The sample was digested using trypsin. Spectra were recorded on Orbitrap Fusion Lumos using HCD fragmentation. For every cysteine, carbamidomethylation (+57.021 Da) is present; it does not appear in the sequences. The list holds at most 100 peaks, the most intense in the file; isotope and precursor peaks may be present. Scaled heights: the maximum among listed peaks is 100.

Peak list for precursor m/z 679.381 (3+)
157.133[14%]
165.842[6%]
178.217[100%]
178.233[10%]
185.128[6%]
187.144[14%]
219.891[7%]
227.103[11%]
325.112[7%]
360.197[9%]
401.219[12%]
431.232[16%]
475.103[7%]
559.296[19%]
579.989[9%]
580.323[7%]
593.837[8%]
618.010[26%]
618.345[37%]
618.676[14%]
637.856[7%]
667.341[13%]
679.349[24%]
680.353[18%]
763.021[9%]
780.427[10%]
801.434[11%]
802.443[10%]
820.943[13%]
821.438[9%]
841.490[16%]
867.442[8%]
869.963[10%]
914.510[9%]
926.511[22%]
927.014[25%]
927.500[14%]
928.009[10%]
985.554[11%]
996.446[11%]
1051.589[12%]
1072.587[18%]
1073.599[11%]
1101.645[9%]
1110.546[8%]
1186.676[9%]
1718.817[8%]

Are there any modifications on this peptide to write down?
Yes, as follows: a diglycine remnant of ubiquitin on K13.

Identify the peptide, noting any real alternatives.
1. ALPELQQALSALK(+114.04)QAGGAR | 99%

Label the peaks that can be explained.
a2	157.133
b2	185.128
y4	360.197
y7++	401.219
y5	431.232
y6	559.296
y17+++	618.010
y17+++ isotope	618.345
y17+++ 2nd isotope	618.676
int. PELQQA	667.341
b7	780.427
y7	801.434
y7 isotope	802.443
y8	914.510
y17++	926.511
y17++ isotope	927.014
y9	985.554
b10	1051.589
y10	1072.587
y10 isotope	1073.599